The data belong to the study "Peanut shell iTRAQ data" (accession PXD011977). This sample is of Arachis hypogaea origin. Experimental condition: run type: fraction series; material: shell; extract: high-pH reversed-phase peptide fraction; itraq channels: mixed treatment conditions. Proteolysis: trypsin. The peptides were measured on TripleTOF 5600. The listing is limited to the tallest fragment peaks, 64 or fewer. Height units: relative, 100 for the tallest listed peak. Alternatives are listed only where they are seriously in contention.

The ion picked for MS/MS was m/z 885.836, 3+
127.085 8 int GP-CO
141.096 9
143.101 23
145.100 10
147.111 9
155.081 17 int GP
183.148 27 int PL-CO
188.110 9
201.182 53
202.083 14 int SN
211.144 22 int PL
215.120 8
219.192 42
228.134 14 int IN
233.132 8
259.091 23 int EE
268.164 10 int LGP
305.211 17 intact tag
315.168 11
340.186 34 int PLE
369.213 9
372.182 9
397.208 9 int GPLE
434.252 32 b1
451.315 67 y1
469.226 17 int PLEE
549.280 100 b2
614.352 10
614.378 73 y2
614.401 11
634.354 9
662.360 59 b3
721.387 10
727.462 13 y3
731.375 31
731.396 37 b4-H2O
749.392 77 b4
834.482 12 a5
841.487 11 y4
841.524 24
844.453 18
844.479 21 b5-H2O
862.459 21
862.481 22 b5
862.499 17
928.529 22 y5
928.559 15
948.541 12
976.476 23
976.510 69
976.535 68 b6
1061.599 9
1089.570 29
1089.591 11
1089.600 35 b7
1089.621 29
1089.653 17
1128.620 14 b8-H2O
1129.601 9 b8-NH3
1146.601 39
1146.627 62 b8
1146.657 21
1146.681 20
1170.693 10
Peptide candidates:
* (itraq8)-EDISINLGPLEELSNLYK(itraq8), very strong
Intensity explained: 59%; Observed mass: 2654.486 Da; Residues whose order the peaks leave open: P9-L13